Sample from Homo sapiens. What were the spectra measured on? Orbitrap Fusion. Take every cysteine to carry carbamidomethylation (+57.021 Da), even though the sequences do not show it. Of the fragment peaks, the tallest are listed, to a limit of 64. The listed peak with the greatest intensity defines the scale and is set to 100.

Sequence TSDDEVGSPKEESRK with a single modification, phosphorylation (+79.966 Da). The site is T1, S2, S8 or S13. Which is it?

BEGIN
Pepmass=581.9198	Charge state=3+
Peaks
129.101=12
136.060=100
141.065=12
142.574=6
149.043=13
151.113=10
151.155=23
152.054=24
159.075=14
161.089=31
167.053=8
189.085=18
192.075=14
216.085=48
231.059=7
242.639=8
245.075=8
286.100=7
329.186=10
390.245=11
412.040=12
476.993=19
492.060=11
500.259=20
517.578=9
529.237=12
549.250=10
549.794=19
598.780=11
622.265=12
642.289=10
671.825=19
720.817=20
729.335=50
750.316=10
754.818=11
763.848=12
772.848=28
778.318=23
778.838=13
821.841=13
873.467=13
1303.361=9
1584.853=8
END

The peptide is TSDDEVGS(+79.97)PKEESRK; the site is S8. The assignment to S8 agrees with y(3) at 390.245 and y(7) at 873.467, while the assignment to S13 does not. S8 fits b(2) at 189.085, y(12)++ at 720.817 and y(13)++ at 778.318; the alternative, S2, fails to. What is seen for b(2) at 189.085, y(12)++ at 720.817 and y(13)++ at 778.318 fits S8 and does not fit T1.

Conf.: 99%
Interpreted peaks:
* 729.335 = y(13)-H3PO4++
* 161.089 = a(2)
* 772.848 = y(14)-H3PO4++
* 778.318 = y(13)++
* 720.817 = y(12)++
* 500.259 = y(9)-H3PO4++
* 549.794 = y(10)-H3PO4++
* 671.825 = y(12)-H3PO4++
* 189.085 = b(2)
* 873.467 = y(7)
* 821.841 = y(14)++
* 129.101 = y(1)-H2O
* 390.245 = y(3)
* 598.780 = y(10)++
* 549.250 = y(9)++
* 750.316 = b(14)-H3PO4++
* 286.100 = b(3)-H2O